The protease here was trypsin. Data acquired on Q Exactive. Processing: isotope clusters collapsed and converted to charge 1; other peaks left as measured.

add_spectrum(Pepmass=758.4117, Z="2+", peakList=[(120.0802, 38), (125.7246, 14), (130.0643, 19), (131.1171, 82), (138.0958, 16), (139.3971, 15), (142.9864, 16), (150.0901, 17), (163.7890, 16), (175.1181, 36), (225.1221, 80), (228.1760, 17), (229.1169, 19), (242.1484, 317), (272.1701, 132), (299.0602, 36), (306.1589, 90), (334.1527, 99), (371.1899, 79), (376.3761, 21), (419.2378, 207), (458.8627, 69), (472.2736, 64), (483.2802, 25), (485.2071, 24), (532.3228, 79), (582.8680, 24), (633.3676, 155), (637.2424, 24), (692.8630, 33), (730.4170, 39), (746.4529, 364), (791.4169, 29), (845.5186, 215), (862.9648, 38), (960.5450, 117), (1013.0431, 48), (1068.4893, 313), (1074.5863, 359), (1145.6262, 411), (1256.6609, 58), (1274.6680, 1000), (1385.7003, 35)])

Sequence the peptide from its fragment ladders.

The neutral mass of the precursor (m/z 758.4117, 2+) is 1514.809 Da.

With water plus a proton (19.018) as the starting point, the y ladder from the C-terminus reads:
y1 175.1181: +156.1003 = R
y2 272.1701: +97.0520 = P
y3 419.2378: +147.0677 = F
y4 532.3228: +113.0850 = L/I
y5 633.3676: +101.0448 = T
y6 746.4529: +113.0853 = L/I
y7 845.5186: +99.0657 = V
y8 960.5450: +115.0264 = D
y9 1074.5863: +114.0413 = N
y10 1145.6262: +71.0399 = A
y11 1274.6680: +129.0418 = E
From: last y ion; to: whole peptide (MH+); difference: 241.15 = tentatively L/I + Q, order unknown

b ladder, starting at 1.007 for a proton, read from the N-terminus:
b2 242.1484: +241.1411 = tentatively L/I + Q, order unknown
b3 371.1899: +129.0415 = E

Combined: [gap 241.1411]EANDVLTLFPR. These steps give only the mass of each gap. L stands for leucine or isoleucine, which have the same mass.

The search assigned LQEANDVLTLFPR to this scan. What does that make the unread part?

241.1411 = LQ (calculated 241.143)
Calculated mass 1514.809 Da; observed 1514.809 Da.

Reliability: 0.99
Interpreted peaks:
y1: 175.1181
y2: 272.1701
y3: 419.2378
y4: 532.3228
y5: 633.3676
y6: 746.4529
y7: 845.5186
y8: 960.5450
y9: 1074.5863
y10: 1145.6262
y11: 1274.6680
b2: 242.1484
b3: 371.1899
y11-H2O: 1256.6609
y12-NH3: 1385.7003
y12-H2O++: 692.8630
b2-NH3: 225.1221
immonium F: 120.0802